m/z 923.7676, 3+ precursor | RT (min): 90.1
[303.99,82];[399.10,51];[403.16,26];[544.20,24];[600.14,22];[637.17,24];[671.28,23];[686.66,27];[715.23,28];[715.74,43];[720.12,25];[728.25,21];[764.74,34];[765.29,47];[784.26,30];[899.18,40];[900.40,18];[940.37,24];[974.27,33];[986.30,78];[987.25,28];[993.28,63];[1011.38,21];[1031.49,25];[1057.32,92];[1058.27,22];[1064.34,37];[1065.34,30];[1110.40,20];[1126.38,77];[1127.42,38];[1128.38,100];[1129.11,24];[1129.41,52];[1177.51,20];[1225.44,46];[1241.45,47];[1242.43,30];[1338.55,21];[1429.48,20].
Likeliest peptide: GVM[+15.9949]PPKGGYAGPDADVIAASDYM[+15.9949]ANAAK
Chance of being right: 90%
Could also be: none
Formula: C119H185N31O41S2 | Precursor error: +0.9 ppm | Matched intensity: 59% | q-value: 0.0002
Peak annotations: 403.16: y4, 784.26: y7, 899.18: y8, 986.30: y9, 1057.32: y10, 1241.45: y12, 728.25: y14^2, 303.99: b3, 974.27: b10, 1031.49: b11, 1429.48: b15, 715.74: b15^2, 765.29: b16^2, 993.28: b21^2, 1225.44: b13-H2O, 1110.40: b12-H2O or y11-H2O, 1128.38: y11 or b12, 987.25: y9 13C, 1058.27: y10 13C, 1242.43: y12 13C

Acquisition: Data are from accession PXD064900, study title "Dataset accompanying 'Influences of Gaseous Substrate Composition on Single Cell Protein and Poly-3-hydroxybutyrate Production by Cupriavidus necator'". The sample was obtained from Cupriavidus necator H16. Cupriavidus necator was grown in bioreactors on different H2:CO2 gas ratios (1:1, 3:1, 8:1) to study single cell protein and PHB production. Cell pellets were sampled on days 0, 1 and 7 for label-free proteomics to compare protein expression across gas ratios and time. Sample details: strain: H16 (ATCC 17699); material: cell pellet; medium: defined minimal medium DSM 55 modified. Peptides were generated by digestion with trypsin. Note that the instrument was Orbitrap Fusion Lumos. Expect fragment mass errors of up to 0.5 m/z.